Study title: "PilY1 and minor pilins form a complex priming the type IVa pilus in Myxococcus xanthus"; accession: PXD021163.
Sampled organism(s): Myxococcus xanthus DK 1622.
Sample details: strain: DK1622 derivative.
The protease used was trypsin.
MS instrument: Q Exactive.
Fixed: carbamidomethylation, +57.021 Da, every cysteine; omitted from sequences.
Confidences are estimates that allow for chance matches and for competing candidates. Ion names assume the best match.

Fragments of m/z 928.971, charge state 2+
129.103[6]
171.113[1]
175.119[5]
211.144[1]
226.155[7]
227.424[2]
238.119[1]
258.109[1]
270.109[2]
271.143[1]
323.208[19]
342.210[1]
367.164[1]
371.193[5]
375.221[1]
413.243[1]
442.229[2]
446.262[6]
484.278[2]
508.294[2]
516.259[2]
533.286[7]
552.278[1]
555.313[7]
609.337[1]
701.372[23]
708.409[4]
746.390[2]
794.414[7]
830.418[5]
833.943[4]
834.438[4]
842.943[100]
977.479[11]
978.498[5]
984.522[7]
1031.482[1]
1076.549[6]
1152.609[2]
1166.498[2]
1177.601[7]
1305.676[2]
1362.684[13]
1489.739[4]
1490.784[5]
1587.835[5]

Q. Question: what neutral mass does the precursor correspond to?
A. The value is 1855.927 Da, the product of (m/z − 1.00728) and 2.

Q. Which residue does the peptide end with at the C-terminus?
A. Arginine (R).

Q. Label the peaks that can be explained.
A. 175.119 is y(1), 226.155 is int. PK, 270.109 is b(3), 323.208 is int. PPK, 367.164 is b(4), 516.259 is y(5)-NH3, 533.286 is y(5), 552.278 is b(6), 609.337 is int. PPKGQT, 701.372 is y(7), 794.414 is y(15)^2, 830.418 is y(8), 833.943 is y(16)-H2O^2, 834.438 is y(16)-NH3^2, 842.943 is y(16)^2, 977.479 is y(9), 1076.549 is y(10), 1177.601 is y(11), 1305.676 is y(12), 1362.684 is y(13), 1490.784 is y(14), 1587.835 is y(15)

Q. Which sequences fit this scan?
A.
#1 GDPPKGQTVFEPAPGGFR - very strong

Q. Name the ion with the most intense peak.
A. The signal at m/z 842.943 corresponds to y(16)^2, namely the last 16 residues (PPKGQTVFEPAPGGFR), charge 2+.

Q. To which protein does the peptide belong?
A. Methylenetetrahydrofolate reductase (metF, Q1D7X5), residues 108 to 125.